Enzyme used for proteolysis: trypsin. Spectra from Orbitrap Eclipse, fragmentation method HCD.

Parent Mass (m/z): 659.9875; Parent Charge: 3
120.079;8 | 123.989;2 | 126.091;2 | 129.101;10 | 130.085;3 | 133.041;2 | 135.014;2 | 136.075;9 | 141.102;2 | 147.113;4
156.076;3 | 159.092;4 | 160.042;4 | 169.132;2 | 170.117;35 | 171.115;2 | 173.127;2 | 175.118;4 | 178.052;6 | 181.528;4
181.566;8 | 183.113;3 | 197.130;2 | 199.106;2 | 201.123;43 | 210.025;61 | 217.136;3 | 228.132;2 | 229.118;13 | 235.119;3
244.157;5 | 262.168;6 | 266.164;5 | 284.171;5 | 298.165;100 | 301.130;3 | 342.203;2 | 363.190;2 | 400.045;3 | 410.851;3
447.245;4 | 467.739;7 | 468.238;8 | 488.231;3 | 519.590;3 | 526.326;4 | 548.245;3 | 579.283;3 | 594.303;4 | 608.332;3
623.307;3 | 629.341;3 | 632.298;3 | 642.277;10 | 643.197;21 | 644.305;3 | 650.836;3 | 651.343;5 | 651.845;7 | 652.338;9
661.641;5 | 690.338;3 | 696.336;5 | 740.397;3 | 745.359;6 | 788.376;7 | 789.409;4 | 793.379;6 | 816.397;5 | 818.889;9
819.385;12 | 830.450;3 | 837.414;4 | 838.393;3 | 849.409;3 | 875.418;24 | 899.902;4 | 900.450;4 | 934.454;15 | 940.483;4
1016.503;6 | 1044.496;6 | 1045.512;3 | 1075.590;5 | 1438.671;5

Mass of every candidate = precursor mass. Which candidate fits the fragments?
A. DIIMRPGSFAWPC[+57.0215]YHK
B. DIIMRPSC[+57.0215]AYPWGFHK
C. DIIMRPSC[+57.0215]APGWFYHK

Answer: C, DIIMRPSC[+57.0215]APGWFYHK. The b and y ion matches total 7 for A, 10 for B and 12 for C.

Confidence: very strong
Peak labels: 201.12 (a2), 875.42 (y14++), 934.45 (y7), 229.12 (b2), 819.39 (y13++ iso1), 129.10 (y1-H2O), 818.89 (y13++), 136.08 (imm Y), 120.08 (imm F), 468.24 (y7++ iso1), 467.74 (y7++), 1016.50 (a9), 1044.50 (b9), 284.17 (y2), 147.11 (y1), 837.41 (y6), 159.09 (imm W), 594.30 (y4), 488.23 (PGWF internal), 629.34 (b5), 130.09 (y1-NH3), 342.20 (b3)